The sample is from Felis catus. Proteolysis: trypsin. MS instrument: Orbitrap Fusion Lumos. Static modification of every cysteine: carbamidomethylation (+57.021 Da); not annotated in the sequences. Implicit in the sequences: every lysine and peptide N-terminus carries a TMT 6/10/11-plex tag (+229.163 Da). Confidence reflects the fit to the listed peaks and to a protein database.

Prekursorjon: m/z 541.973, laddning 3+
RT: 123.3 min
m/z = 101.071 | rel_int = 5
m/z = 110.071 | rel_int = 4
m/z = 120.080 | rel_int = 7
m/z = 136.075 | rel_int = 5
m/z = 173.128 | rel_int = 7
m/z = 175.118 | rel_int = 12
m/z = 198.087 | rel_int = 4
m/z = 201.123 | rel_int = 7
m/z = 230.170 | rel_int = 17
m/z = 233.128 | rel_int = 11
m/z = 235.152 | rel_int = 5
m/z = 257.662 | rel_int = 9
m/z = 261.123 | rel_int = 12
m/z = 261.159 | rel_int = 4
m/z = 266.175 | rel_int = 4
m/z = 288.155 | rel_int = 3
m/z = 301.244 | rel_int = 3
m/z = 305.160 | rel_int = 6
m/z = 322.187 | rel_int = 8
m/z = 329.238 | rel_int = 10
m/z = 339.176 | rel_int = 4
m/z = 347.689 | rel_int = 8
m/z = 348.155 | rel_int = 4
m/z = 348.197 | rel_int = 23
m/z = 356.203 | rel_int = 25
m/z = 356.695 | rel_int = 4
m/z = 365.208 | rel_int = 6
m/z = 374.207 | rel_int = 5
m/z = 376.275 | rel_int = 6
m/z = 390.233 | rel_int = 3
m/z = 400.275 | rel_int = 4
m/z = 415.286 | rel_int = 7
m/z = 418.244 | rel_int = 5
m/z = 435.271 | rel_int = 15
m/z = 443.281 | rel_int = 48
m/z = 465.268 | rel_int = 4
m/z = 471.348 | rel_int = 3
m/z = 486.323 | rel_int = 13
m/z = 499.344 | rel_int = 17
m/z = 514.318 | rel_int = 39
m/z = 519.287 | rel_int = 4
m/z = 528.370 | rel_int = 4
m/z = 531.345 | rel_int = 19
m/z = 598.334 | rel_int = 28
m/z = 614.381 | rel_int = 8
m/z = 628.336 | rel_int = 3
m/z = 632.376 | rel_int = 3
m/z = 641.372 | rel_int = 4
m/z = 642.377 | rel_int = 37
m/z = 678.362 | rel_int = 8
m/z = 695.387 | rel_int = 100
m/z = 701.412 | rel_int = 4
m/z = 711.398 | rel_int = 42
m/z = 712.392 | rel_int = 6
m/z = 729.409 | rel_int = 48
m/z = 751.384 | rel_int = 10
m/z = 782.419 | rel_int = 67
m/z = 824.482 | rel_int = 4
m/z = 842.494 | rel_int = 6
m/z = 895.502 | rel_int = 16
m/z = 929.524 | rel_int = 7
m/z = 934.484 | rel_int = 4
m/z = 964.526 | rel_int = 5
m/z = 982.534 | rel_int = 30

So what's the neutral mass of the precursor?
Applying (m/z − 1.00728) × 3 yields 1622.897 Da.

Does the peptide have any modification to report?
No, nothing to report.

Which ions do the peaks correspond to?
101.071: Q immonium, 120.080: F immonium, 136.075: Y immonium, 173.128: internal SL-CO, 175.118: y1, 201.123: internal SL, 230.170: tag ion, 233.128: internal PY-CO, 261.123: internal PY, 261.159: internal LF, 288.155: internal SLS, 301.244: a1, 305.160: y2-NH3, 322.187: y2, 329.238: b1, 348.155: internal SPY, 348.197: y5^2+, 374.207: internal PYL, 415.286: a2, 418.244: y3-NH3, 435.271: y3, 443.281: b2, 486.323: a3, 514.318: b3, 598.334: y4, 614.381: a4, 642.377: b4, 678.362: y5-NH3, 695.387: y5, 701.412: a5, 711.398: b5-H2O, 729.409: b5, 782.419: y6, 824.482: b6-H2O, 842.494: b6, 895.502: y7, 929.524: b7, 964.526: y8-H2O, 982.534: y8

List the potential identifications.
VNAQSLSPYLFR [99%]

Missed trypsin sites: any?
It has none.

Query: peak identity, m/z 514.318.
m/z 514.318 = b3; the first 3 residues (VNA), charge 1+.

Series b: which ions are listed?
b1, b2, b3, b4, b5, b6 and b7.